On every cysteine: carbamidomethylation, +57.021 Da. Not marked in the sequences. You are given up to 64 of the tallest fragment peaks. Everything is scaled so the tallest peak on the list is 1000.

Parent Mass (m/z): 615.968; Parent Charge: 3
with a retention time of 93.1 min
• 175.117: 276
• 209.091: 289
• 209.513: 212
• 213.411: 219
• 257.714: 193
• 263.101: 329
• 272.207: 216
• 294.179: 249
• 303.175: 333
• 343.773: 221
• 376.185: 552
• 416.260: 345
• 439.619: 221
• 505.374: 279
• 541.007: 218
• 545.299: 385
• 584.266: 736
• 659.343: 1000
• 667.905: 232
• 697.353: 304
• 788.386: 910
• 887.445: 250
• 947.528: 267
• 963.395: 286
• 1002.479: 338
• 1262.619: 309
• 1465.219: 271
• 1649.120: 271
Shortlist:
1. [Gln->pyro-Glu]-QPIFDLFDVENEIQR | very strong, 99%
PTMs: cyclisation to pyroglutamate on the N-terminus; Calculated monoisotopic mass: 1844.8945 Da; Backbone bonds with an ion: 11 of 14; Measured neutral mass: 1844.882 Da
Fragment annotation:
• 175.117: 276 y1
• 209.091: 289 b2
• 209.513: 212 ?
• 213.411: 219 ?
• 257.714: 193 ?
• 263.101: 329 int(FD)
• 272.207: 216 ?
• 294.179: 249 a3
• 303.175: 333 y2
• 343.773: 221 ?
• 376.185: 552 int(IFD)
• 416.260: 345 y3
• 439.619: 221 ?
• 505.374: 279 ?
• 541.007: 218 ?
• 545.299: 385 y4
• 584.266: 736 b5
• 659.343: 1000 y5
• 667.905: 232 ?
• 697.353: 304 b6
• 788.386: 910 y6
• 887.445: 250 y7
• 947.528: 267 ?
• 963.395: 286 ?
• 1002.479: 338 y8
• 1262.619: 309 y10
• 1465.219: 271 ?
• 1649.120: 271 ?

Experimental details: The protease here was trypsin. Precursors were fragmented using HCD; instrument: Orbitrap Fusion Lumos.